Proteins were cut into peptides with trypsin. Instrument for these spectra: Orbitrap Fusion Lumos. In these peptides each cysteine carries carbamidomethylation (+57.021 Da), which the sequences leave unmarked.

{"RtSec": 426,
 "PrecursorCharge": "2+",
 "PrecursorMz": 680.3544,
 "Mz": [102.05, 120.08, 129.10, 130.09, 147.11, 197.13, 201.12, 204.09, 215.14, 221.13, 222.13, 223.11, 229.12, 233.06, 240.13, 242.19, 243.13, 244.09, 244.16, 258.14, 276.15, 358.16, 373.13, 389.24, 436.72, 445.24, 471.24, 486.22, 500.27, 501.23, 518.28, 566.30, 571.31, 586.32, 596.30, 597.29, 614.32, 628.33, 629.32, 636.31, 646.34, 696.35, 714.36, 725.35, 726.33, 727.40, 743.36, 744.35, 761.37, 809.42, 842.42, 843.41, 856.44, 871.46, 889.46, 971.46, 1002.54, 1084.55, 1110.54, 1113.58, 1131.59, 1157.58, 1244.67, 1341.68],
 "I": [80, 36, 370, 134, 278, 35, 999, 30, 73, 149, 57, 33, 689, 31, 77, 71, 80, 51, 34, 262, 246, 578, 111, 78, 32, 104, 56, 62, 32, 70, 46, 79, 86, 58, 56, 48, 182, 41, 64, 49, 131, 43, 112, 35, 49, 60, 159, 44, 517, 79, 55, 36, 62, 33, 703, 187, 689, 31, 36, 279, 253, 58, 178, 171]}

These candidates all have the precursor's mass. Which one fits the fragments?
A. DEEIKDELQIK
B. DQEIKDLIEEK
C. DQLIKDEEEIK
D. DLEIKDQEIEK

Answer: D (DLEIKDQEIEK). Matches among the b and y ions: 2 for A, 10 for B, 7 for C and 19 for D.

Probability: 99%
Ion assignments: imm E (102.05), y1-H2O (129.10), y1-NH3 (130.09), y1 (147.11), a2 (201.12), int LE-CO (215.14), b2 (229.12), int IK (242.19), int LE (243.13), int DQ (244.09), y2-H2O (258.14), y2 (276.15), b3 (358.16), int DQE (373.13), y3 (389.24), y7-NH3^2+ (436.72), y7^2+ (445.24), b4 (471.24), int DQEI (486.22), y4-H2O (500.27), int KDQE (501.23), y4 (518.28), y9^2+ (566.30), y5-H2O (628.33), y5-NH3 (629.32), y5 (646.34), b6-H2O (696.35), b6 (714.36), y6-H2O (743.36), y6-NH3 (744.35), y6 (761.37), b7 (842.42), y7-H2O (871.46), y7 (889.46), b8 (971.46), y8 (1002.54), b9 (1084.55), y9-H2O (1113.58), y9 (1131.59), y10 (1244.67)